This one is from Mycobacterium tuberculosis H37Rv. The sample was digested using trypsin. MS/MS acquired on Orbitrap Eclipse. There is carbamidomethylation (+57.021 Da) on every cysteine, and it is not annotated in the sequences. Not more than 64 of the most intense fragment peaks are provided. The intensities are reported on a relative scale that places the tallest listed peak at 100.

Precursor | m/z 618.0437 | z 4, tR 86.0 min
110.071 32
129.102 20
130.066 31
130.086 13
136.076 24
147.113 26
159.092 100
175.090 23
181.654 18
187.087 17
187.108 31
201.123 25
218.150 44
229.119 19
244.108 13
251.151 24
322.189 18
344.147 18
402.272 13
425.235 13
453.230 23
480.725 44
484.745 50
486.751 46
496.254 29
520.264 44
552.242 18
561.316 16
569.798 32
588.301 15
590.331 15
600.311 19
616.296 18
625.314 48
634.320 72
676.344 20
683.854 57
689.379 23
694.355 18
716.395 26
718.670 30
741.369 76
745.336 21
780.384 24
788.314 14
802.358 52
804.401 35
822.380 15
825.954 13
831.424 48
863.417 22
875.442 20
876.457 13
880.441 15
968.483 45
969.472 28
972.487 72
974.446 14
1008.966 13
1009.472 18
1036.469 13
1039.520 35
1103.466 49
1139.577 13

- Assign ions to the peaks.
  m/z 147.113: y1 +K
m/z 218.150: y2 +A
m/z 402.272: y4 +AI
m/z 716.395: y7 +GQE
m/z 831.424: y8 +D
m/z 968.483: y9 +H
m/z 484.745: y9++
m/z 1039.520: y10 +A
m/z 520.264: y10++
m/z 569.798: y11++ +V
m/z 634.320: y12++ +E
m/z 683.854: y13++ +V
m/z 741.369: y14++ +D
m/z 1008.966: y18++
m/z 718.670: y19+++ +H
m/z 453.230: b4
m/z 616.296: b5 +Y
m/z 745.336: b6 +E
m/z 802.358: b7 +G
m/z 1103.466: b9 +WD
m/z 552.242: b9++
m/z 129.102: y1-H2O
m/z 130.086: y1-NH3
m/z 201.123: y2-NH3
m/z 625.314: y12-H2O++
m/z 175.090: a2
m/z 425.235: a4
m/z 588.301: a5
m/z 229.119: internal-VE
m/z 244.108: internal-GW
m/z 251.151: internal-LH
m/z 322.189: internal-ALH
m/z 344.147: internal-DVE
m/z 110.071: immonium H
m/z 136.076: immonium Y
m/z 159.092: immonium W
m/z 1009.472: y18++ M+1

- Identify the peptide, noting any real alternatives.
  MALHYEGWDVEVAHDGQEAIAK
Confidence in the match: 99%
Other candidates: n/a

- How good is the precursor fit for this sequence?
  Against the calculated m/z of 618.0430, the error is +1.1 ppm.

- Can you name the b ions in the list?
  b4, b5, b6, b7 and b9.

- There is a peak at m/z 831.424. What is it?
  m/z 831.424, ion y8, the last 8 residues (DGQEAIAK), charge 1+.